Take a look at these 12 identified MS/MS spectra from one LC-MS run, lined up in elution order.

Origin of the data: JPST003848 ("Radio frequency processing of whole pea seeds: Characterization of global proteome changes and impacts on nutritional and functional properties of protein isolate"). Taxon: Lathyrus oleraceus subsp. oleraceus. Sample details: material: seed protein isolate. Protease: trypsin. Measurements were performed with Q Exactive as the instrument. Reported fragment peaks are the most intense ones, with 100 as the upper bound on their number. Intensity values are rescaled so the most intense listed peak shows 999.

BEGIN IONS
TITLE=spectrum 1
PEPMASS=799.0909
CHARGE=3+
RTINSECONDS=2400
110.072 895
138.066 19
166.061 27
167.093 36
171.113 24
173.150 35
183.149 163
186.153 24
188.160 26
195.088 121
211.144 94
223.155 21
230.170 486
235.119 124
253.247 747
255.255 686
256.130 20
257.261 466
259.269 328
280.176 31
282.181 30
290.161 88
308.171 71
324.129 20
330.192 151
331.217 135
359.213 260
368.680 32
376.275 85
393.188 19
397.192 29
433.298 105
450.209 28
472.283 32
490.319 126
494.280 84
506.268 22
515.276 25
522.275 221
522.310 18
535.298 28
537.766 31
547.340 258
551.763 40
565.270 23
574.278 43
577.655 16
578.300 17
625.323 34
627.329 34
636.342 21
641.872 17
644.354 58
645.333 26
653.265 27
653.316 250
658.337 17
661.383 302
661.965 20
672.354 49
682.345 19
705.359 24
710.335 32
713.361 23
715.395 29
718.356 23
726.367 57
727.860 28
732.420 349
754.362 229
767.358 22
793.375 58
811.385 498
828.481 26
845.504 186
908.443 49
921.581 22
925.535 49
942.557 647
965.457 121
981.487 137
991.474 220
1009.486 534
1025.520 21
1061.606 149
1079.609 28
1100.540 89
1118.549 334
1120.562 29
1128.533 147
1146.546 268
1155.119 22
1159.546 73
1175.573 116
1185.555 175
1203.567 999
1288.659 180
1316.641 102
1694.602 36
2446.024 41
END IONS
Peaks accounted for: y1 at 376.28; y2 at 433.30; y3 at 490.32; y4 at 547.34; y5 at 661.38; y6 at 732.42; y7 at 845.50; y8 at 942.56; y9 at 1079.61; b1 at 359.21; b2 at 522.28; b3 at 653.32; b4 at 754.36; b5 at 811.39; b6 at 908.44; b7 at 1009.49; b8 at 1146.55; b9 at 1203.57; b10 at 1316.64; y5-NH3 at 644.35; y6-NH3 at 715.40; y7-NH3 at 828.48; y8-NH3 at 925.54; b5-H2O at 793.38; b7-H2O at 991.47; b8-H2O at 1128.53; b9-H2O at 1185.56; b11-H2O²⁺ at 718.36; a1 at 331.22; a2 at 494.28; a3 at 625.32; a4 at 726.37; a7 at 981.49; a8 at 1118.55; a9 at 1175.57; a10 at 1288.66; internal HG-CO at 167.09; internal GI at 171.11; internal PL-CO at 183.15; internal HG at 195.09; internal PL at 211.14; internal HP at 235.12; internal TGP at 256.13; internal PLA at 282.18; internal HGI at 308.17; internal GPTH at 393.19; internal PTHGI at 506.27; imm H at 110.07; whole tag at 230.17
Top hit: (tmt)-EYMTGPTHGIHPLANGGGK(tmt), 0.99
Residues whose order the peaks leave open: none

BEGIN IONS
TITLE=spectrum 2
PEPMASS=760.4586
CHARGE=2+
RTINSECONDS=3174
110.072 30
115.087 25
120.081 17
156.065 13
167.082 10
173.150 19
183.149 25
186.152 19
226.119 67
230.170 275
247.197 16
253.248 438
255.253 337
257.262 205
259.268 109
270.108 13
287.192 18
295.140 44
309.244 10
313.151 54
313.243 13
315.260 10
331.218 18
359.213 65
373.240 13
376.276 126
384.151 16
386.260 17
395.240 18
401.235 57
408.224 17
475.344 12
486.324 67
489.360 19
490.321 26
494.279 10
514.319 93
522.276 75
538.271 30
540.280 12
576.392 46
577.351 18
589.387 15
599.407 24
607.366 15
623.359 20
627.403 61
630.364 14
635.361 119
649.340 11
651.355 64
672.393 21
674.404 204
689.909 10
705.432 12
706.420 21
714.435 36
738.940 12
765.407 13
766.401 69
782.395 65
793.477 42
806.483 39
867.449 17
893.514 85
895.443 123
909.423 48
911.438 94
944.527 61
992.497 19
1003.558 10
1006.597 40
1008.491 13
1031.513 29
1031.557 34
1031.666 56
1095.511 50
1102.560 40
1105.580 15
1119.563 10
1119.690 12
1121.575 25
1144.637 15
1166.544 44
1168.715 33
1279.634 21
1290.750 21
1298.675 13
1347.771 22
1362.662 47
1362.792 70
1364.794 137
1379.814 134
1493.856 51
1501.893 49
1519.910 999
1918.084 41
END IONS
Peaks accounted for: y1 at 376.28; y2 at 489.36; y3 at 576.39; y4 at 705.43; y5 at 806.48; y6 at 893.51; y7 at 1006.60; y8 at 1119.69; b1 at 287.19; b2 at 401.24; b3 at 514.32; b4 at 627.40; b5 at 714.44; b7 at 944.53; b8 at 1031.56; b9 at 1144.64; a2 at 373.24; a3 at 486.32; a4 at 599.41; a8 at 1003.56; p at 1519.91; whole tag at 230.17
Top hit: (tmt)-GNLLSTESLK(tmt), 0.90
Residues whose order the peaks leave open: none

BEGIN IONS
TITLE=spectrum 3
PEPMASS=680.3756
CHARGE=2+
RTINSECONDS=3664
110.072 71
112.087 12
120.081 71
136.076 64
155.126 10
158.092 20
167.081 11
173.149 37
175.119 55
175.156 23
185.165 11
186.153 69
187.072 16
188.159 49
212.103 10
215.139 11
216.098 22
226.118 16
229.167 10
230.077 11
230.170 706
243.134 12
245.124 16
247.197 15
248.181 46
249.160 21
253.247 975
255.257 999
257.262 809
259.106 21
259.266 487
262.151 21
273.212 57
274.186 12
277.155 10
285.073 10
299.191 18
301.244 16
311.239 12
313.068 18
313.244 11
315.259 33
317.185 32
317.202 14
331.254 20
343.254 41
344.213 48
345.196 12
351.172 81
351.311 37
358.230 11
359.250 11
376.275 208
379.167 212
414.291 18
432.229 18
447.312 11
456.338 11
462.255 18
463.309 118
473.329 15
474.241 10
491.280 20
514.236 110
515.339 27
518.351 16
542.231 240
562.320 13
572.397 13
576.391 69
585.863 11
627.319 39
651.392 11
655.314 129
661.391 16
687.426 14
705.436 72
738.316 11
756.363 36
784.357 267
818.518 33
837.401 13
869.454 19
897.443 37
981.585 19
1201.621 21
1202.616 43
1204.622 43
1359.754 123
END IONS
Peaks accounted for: y1 at 376.28; y2 at 463.31; y3 at 576.39; y4 at 705.44; y5 at 818.52; y6 at 981.59; b1 at 379.17; b2 at 542.23; b3 at 655.31; b4 at 784.36; b5 at 897.44; y1-NH3 at 359.25; y4-H2O at 687.43; y4-H2O²⁺ at 344.21; a1 at 351.17; a2 at 514.24; a3 at 627.32; a4 at 756.36; imm Y at 136.08; whole tag at 230.17
Top hit: [+229.1629]-C[+45.9877]YIELSK[+229.1629], 0.85; else [+229.1629]-C[+45.9877]YLELSK[+229.1629], 0.05
I/L variants: identical fragment masses.

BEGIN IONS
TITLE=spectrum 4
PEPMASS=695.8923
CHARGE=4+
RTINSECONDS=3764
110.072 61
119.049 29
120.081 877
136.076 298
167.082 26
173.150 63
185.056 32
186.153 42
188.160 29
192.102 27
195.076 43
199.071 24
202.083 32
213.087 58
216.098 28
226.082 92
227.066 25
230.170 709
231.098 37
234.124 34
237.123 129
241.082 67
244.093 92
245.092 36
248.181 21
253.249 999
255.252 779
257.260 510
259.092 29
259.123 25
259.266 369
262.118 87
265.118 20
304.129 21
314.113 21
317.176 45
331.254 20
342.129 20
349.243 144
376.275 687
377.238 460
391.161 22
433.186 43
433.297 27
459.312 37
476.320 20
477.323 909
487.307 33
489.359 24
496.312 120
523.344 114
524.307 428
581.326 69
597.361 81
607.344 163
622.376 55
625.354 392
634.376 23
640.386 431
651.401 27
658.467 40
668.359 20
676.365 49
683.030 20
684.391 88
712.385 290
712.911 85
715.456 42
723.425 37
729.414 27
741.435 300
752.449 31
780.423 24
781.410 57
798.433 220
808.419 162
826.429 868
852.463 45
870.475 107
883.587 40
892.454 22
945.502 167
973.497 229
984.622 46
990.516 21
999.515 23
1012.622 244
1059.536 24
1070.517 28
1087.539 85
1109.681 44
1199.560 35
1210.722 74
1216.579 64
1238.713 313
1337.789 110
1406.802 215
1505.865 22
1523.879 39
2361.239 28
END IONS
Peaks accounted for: y1 at 376.28; y2 at 523.34; y3 at 651.40; y4 at 752.45; b2 at 658.47; b4 at 883.59; b5 at 1012.62; b6 at 1109.68; b7 at 1238.71; b8 at 1337.79; b9²⁺ at 712.91; b10 at 1523.88; y3-NH3 at 634.38; b9-H2O at 1406.80; b10-H2O at 1505.87; a5 at 984.62; a7 at 1210.72; imm F at 120.08; whole tag at 230.17
Top hit: (tmt)-AK(tmt)PQEPEVSVATDAFTQFK(tmt), 0.99
Residues whose order the peaks leave open: A1-K2, P3-Q4, A11-F15
Likely interfering peptide: (tmt)-FFTSNFNEETYTK(tmt) (3+, m/z 696.02): y2 at 477.32; b2 at 524.31; b3 at 625.35; y3 at 640.39; b4 at 712.39; y4 at 741.44; b5 at 826.43; y5 at 870.48; b6 at 973.50; y6 at 999.52; b7 at 1087.54; b8 at 1216.58

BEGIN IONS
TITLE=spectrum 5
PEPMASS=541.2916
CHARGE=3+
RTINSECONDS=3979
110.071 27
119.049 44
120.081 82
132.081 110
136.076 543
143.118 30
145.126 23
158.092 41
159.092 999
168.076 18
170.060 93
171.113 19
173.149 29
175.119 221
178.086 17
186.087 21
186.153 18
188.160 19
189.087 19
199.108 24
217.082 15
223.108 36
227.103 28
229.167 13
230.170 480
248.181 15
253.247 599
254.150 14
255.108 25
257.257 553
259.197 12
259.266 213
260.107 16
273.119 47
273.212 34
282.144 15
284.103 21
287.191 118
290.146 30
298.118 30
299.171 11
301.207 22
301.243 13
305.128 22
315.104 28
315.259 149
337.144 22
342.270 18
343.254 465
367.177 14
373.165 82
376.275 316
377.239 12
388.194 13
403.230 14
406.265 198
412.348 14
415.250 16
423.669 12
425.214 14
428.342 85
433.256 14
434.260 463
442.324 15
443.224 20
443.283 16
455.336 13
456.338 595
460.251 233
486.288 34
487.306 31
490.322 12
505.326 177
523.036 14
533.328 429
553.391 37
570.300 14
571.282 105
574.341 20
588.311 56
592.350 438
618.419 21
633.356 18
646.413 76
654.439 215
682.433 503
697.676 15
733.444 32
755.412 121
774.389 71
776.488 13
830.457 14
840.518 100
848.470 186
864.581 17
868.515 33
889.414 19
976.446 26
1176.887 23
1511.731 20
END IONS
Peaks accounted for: y1 at 175.12; y2 at 290.15; y3 at 403.23; y4 at 460.25; y5 at 588.31; y6 at 774.39; y7 at 889.41; y8 at 976.45; b1 at 287.19; b2 at 434.26; b3 at 533.33; b4 at 646.41; b5 at 733.44; b6 at 848.47; y1-NH3 at 158.09; y2-NH3 at 273.12; y4-NH3 at 443.22; y5-H2O at 570.30; y5-NH3 at 571.28; b6-H2O at 830.46; a1 at 259.20; a2 at 406.27; a4 at 618.42; internal QGI at 299.17; imm F at 120.08; imm W at 159.09; whole tag at 230.17
Top hit: (tmt)-GFVISDWQGIDR, 0.99
Residues whose order the peaks leave open: none

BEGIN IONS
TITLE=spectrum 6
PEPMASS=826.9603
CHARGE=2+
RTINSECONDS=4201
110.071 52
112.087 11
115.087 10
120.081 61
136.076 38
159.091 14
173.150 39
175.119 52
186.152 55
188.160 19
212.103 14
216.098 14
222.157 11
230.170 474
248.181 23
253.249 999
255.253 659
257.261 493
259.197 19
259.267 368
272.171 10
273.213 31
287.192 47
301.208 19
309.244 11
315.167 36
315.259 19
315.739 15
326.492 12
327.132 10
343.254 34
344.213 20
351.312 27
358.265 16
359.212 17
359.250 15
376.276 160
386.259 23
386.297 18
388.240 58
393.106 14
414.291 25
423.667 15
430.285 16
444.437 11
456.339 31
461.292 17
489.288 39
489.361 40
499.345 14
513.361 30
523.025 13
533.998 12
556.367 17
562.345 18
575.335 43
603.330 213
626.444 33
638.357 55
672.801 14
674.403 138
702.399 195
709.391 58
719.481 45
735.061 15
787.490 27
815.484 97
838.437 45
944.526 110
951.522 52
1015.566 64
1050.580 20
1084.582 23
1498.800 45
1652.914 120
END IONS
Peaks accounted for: y1 at 376.28; y2 at 489.36; y3 at 638.36; y4 at 709.39; y5 at 838.44; y6 at 951.52; b1 at 287.19; b2 at 388.24; b3 at 489.29; b4 at 603.33; b5 at 702.40; b6 at 815.48; b7 at 944.53; b8 at 1015.57; y1-H2O at 358.27; y1-NH3 at 359.25; a1 at 259.20; a3 at 461.29; a4 at 575.34; a5 at 674.40; a6 at 787.49; p at 1652.91; internal TNV at 315.17; whole tag at 230.17
Top hit: [+229.1629]-GTTNVLEAC[+45.9877]LK[+229.1629], 0.90

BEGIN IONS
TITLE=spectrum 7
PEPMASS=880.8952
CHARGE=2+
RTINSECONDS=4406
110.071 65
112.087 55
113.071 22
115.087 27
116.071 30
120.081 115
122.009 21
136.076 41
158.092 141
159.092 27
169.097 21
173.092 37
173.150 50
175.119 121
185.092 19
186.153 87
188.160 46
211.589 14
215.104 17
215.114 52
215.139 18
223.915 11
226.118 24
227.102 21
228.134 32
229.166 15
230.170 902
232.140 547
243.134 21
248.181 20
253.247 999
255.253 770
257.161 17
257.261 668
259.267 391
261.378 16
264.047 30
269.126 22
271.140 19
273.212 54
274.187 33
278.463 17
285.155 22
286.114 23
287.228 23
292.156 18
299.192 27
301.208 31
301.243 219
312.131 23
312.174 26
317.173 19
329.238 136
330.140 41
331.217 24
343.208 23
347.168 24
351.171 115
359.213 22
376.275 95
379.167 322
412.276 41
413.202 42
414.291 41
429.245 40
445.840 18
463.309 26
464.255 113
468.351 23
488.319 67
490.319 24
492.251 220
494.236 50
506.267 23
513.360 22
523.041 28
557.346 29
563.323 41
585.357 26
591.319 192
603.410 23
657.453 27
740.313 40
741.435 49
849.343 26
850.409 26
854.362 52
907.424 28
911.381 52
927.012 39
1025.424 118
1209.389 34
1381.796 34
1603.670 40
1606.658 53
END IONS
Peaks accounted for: y1 at 175.12; y2 at 232.14; y3 at 347.17; y4 at 494.24; y7 at 850.41; y8 at 907.42; b1 at 379.17; b2 at 492.25; b3 at 591.32; b4 at 740.31; b5 at 854.36; b6 at 911.38; b7 at 1025.42; y1-NH3 at 158.09; y2-NH3 at 215.11; y3-NH3 at 330.14; a1 at 351.17; a2 at 464.26; a3 at 563.32; internal GNL at 285.16; internal NGN at 286.11; imm R-NH3 at 112.09; imm F at 120.08; whole tag at 230.17
Top hit: [+229.1629]-C[+45.9877]LVC[+45.9877]NGNLEFDGR, 0.90

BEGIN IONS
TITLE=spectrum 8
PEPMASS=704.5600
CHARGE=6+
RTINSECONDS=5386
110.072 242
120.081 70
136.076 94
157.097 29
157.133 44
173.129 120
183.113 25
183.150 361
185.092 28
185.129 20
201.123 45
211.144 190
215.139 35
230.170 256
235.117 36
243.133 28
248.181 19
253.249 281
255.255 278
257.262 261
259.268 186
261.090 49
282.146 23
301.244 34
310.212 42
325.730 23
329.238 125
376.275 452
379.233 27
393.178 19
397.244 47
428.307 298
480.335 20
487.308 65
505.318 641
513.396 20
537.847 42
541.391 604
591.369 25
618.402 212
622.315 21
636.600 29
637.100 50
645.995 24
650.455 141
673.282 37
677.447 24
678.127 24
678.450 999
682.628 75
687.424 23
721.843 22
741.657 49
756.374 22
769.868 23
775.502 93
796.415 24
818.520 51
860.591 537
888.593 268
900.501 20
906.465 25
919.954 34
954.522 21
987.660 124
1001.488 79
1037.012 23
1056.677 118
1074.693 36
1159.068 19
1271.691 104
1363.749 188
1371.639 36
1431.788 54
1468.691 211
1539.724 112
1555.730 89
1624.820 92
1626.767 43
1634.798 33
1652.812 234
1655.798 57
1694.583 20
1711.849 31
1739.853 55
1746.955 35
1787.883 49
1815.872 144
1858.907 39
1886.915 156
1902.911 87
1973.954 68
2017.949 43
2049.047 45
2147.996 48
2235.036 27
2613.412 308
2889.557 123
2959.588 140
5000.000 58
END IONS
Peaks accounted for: y1 at 376.28; y2 at 505.32; y3 at 618.40; y5 at 818.52; b1 at 329.24; b2 at 428.31; b3 at 541.39; b4 at 678.45; b5 at 775.50; b6 at 888.59; b7 at 987.66; b8 at 1074.69; b8²⁺ at 537.85; b14 at 1746.96; b19²⁺ at 1271.69; b20 at 2613.41; b21²⁺ at 1363.75; b22 at 2889.56; y2-H2O at 487.31; y4-H2O at 687.42; b8-H2O at 1056.68; a1 at 301.24; a3 at 513.40; a4 at 650.46; a6 at 860.59; internal SP-CO at 157.10; internal AL-CO at 157.13; internal LS-CO at 173.13; internal LS-H2O at 183.11; internal PI-CO at 183.15; internal SP at 185.09; internal AL at 185.13; internal LS at 201.12; internal PI at 211.14; internal EL-CO at 215.14; internal HP at 235.12; internal EL at 243.13; internal ME at 261.09; internal SPP at 282.15; internal PIV at 310.21; internal PIVS at 397.24; internal PPSEFD at 673.28; imm H at 110.07; imm F at 120.08; imm Y at 136.08; whole tag at 230.17
Top hit: (tmt)-VVLHPIVSPPSEFDHEK(tmt)GDALYAMELALSLEK(tmt), 0.99
Residues whose order the peaks leave open: P9-D14, H15-D19, A23-A27, L28-S29

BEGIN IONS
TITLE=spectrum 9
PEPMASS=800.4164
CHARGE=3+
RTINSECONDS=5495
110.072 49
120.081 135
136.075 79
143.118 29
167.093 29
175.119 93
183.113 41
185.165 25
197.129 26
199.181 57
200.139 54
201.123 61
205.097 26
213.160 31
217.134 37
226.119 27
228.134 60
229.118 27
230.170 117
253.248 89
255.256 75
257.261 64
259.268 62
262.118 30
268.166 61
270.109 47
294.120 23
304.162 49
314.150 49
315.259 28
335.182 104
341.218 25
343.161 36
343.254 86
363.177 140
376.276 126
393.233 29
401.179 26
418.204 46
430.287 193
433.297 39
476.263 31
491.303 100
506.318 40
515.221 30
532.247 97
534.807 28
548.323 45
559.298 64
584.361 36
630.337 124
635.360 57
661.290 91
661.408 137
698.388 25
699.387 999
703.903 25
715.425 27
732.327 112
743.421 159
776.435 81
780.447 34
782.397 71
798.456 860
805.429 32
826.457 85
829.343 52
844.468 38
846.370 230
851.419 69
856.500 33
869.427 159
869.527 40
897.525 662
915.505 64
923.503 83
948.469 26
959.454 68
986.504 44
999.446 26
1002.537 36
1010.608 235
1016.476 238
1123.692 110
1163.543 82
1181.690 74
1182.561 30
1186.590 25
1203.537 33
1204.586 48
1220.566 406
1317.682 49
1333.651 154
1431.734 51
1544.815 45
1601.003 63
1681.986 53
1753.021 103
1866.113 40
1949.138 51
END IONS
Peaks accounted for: y1 at 376.28; y2 at 491.30; y4 at 661.41; y5 at 776.44; y6 at 923.50; b1 at 393.23; b2 at 506.32; b3 at 635.36; b4 at 782.40; b5 at 869.43; b5-CH4SO at 805.43; b5-H2O at 851.42; b6-H2O at 948.47; b8-H2O at 1182.56; imm F at 120.08; imm Y at 136.08; whole tag at 230.17
Top hit: (tmt)-YIEM(ox)SPFSYLFDGLDK(tmt), 0.90
Residues whose order the peaks leave open: P6-L10, G13-L14
Likely interfering peptide: (tmt)-LSPGDVVIIPAGHPVAITASSNLNLLGFGINAENNER (5+, m/z 800.63): y1 at 175.12; y2 at 304.16; y3 at 418.20; b2 at 430.29; y4 at 532.25; b4 at 584.36; y5 at 661.29; b5 at 699.39; y6 at 732.33; b6 at 798.46; y7 at 846.37; b7 at 897.53; y8 at 959.45; b8 at 1010.61; y9 at 1016.48; b9 at 1123.69; y10 at 1163.54; y11 at 1220.57; y12 at 1333.65; b15 at 1681.99; b16 at 1753.02; b17 at 1866.11

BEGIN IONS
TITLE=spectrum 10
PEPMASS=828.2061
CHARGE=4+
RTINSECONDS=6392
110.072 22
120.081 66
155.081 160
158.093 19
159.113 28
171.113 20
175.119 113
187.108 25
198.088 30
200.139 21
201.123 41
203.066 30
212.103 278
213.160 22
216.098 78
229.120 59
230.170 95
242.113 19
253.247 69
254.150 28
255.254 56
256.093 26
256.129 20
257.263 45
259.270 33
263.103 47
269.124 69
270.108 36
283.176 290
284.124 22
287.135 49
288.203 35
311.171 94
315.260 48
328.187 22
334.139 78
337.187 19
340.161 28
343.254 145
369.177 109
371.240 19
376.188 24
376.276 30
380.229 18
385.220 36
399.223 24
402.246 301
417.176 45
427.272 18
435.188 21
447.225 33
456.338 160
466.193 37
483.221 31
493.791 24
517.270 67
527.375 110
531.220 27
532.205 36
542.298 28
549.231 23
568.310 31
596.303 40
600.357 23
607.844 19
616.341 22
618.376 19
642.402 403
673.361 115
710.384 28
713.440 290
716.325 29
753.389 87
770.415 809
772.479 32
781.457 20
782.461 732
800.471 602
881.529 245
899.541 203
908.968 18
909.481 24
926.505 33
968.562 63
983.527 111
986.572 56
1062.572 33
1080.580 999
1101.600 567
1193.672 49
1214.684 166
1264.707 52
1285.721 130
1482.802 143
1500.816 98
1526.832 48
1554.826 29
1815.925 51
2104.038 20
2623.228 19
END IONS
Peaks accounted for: y1 at 175.12; y2 at 288.20; y3 at 402.25; y4 at 517.27; y5 at 616.34; y6 at 673.36; y6²⁺ at 337.19; y7 at 770.42; y9 at 926.51; y10 at 983.53; y11 at 1080.58; y12 at 1193.67; y13 at 1264.71; b1 at 343.25; b2 at 456.34; b3 at 527.38; b4 at 642.40; b5 at 713.44; b6 at 800.47; b7 at 899.54; b8 at 986.57; b9 at 1101.60; b10 at 1214.68; b11 at 1285.72; b13 at 1500.82; y1-NH3 at 158.09; y3-NH3 at 385.22; y7-NH3 at 753.39; y9-NH3 at 909.48; y11-H2O at 1062.57; b6-H2O at 782.46; b7-H2O at 881.53; b8-H2O at 968.56; b13-H2O at 1482.80; b14-NH3 at 1554.83; b16-H2O at 1815.93; a1 at 315.26; a6 at 772.48; internal PG at 155.08; internal SV-CO at 159.11; internal VA at 171.11; internal SV at 187.11; internal NT-H2O at 198.09; internal DI-CO at 201.12; internal SD at 203.07; internal PGG at 212.10; internal LV at 213.16; internal NT at 216.10; internal DI at 229.12; internal GVP at 254.15; internal FD at 263.10; internal ANT-H2O at 269.12; internal ANT at 287.14; internal PGGV at 311.17; internal DLV at 328.19; internal AFD at 334.14; internal PGVD at 369.18; internal FDL at 376.19; internal DLVA at 399.22; internal TAFD at 435.19; internal AFDL at 447.23; internal PGVDN at 483.22; internal PGVDNL at 596.30; imm F at 120.08; whole tag at 230.17
Top hit: (tmt)-IIADASVSDIANTAFDLVALPGGVPGVDNLR, 0.99
Residues whose order the peaks leave open: N12-T13, A14-V18, G23-V24

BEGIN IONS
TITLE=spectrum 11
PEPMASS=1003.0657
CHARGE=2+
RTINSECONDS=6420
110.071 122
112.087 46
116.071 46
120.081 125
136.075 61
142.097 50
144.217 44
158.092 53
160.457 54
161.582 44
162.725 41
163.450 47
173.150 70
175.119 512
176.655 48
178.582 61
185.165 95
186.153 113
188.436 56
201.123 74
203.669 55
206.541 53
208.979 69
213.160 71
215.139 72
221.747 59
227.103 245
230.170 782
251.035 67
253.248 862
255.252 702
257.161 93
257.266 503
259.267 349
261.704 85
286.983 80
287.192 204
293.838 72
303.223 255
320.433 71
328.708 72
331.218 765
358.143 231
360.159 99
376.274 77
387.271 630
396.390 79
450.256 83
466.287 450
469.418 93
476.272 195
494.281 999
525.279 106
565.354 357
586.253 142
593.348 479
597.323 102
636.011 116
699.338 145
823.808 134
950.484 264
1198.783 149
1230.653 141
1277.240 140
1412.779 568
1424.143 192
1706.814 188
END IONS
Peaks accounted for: y1 at 175.12; y3 at 387.27; y12 at 1412.78; b1 at 331.22; b2 at 494.28; b3 at 593.35; b6 at 950.48; y1-NH3 at 158.09; y2-NH3 at 257.16; b2-H2O at 476.27; a1 at 303.22; a2 at 466.29; a3 at 565.35; internal LV-CO at 185.17; internal LV at 213.16; internal PE at 227.10; internal PEM at 358.14; internal EMV at 360.16; internal PEMVE at 586.25; internal PEMVEL at 699.34; imm R-NH3 at 112.09; imm Y at 136.08; whole tag at 230.17
Top hit: (tmt)-TYVPEMVELLVDIVR, 0.90
Residues whose order the peaks leave open: P4-M6, V7-D12, I13-V14

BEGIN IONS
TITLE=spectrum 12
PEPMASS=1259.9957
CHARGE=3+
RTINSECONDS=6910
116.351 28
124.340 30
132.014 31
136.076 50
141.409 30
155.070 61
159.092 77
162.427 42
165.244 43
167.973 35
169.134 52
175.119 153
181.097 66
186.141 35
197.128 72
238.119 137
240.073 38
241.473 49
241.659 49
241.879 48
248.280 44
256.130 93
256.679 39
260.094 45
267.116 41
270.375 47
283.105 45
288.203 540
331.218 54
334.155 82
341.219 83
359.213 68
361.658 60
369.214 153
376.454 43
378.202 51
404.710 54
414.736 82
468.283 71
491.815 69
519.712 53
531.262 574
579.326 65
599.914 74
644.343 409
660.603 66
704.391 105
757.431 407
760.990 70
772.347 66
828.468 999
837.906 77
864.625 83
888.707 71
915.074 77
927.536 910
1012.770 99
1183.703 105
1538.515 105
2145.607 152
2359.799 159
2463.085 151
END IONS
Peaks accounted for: y1 at 175.12; y2 at 288.20; y6 at 704.39; y11 at 1183.70; b1 at 359.21; b3 at 531.26; b4 at 644.34; b5 at 757.43; b6 at 828.47; b7 at 927.54; a1 at 331.22; internal VP-CO at 169.13; internal VP at 197.13; internal PTG-H2O at 238.12; internal PTG at 256.13; internal FW at 334.16; internal AVPT at 369.21; internal PTGIV at 468.28; imm Y at 136.08; imm W at 159.09
Top hit: (tmt)-EGDIIAVPTGIVFWMYNDQDTPVIAVSLTDIR, 0.90
Residues whose order the peaks leave open: G2-D3, P8-T21, P22-V26, S27-D30